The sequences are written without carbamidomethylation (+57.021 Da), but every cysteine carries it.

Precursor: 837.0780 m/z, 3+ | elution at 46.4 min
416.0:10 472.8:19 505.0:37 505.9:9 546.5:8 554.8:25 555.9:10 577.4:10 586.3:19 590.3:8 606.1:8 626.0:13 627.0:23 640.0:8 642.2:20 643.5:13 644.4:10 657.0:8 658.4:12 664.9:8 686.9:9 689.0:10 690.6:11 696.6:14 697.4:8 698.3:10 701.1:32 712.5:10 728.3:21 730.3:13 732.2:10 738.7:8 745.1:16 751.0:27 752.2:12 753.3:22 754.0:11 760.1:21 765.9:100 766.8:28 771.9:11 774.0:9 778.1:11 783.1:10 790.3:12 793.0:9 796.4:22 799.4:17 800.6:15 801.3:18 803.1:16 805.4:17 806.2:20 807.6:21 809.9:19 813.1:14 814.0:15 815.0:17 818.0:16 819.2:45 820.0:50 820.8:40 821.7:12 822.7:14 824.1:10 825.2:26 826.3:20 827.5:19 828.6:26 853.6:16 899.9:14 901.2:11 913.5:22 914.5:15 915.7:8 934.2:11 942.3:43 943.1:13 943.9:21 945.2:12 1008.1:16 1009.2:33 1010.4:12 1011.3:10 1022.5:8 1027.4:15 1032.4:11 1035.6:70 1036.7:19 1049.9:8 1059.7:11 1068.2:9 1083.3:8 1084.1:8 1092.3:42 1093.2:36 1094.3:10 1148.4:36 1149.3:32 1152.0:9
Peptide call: NVIIWGN[+0.9840]HSSTQYPDVNHATVR [uncertain] or NVIIWGNHSSTQ[+0.9840]YPDVNHATVR [outside chance]
Observed mass: 2508.212 Da
Matched peaks (top candidate): {"796.4": "y7", "505.0": "y9++", "701.1": "y12++", "942.3": "y17++", "1035.6": "y18++", "1092.3": "y19++", "1148.4": "y20++", "1022.5": "b9", "606.1": "b11++", "1068.2": "b19++", "1083.3": "y19-H2O++"}

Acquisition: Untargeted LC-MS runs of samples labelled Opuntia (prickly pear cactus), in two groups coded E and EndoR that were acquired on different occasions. Digestion protease: trypsin. The peptide ions were fragmented by CID. Low-resolution MS/MS; allow 0.5 m/z on fragment masses.